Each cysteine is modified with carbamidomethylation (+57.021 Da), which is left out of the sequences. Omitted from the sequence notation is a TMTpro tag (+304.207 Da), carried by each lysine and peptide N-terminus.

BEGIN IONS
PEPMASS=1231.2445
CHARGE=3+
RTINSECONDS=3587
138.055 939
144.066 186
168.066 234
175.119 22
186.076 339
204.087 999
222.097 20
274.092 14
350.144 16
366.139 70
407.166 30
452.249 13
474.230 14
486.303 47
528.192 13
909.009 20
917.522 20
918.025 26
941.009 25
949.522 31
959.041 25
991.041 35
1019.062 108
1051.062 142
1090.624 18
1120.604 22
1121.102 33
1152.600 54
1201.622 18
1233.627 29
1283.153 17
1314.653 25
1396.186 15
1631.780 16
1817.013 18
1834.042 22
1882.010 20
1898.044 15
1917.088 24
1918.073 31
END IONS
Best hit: M(+15.99)IENGSLSFLPTLR, glycosylated (about 1794 Da of glycan, composition uncertain)
Est. probability: 90%
Explained peaks: 138.055 [HexNAc fragment oxonium], 144.066 [HexNAc fragment oxonium], 168.066 [HexNAc-2H2O oxonium], 175.119 [y1], 186.076 [HexNAc-H2O oxonium], 204.087 [HexNAc oxonium], 366.139 [HexHexNAc oxonium], 452.249 [b1], 486.303 [y4], 528.192 [Hex2HexNAc oxonium], 949.522 [Y0^2], 1051.062 [Y1^2], 1090.624 [y10], 1233.627 [Y3^2], 1314.653 [Y4^2], 1898.044 [Y0]

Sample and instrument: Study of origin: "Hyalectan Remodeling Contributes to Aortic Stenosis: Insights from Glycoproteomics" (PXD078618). This one is from Homo sapiens. Experimental condition: material: aortic valve leaflet; extract: guanidine HCl extract, glycopeptide enriched (HILIC-Z); multiplexed groups: control valve, noncalcified and calcified regions of diseased valve, pooled reference. Proteins were subjected to digestion with trypsin. Instrument = Orbitrap Ascend; fragmentation = HCD.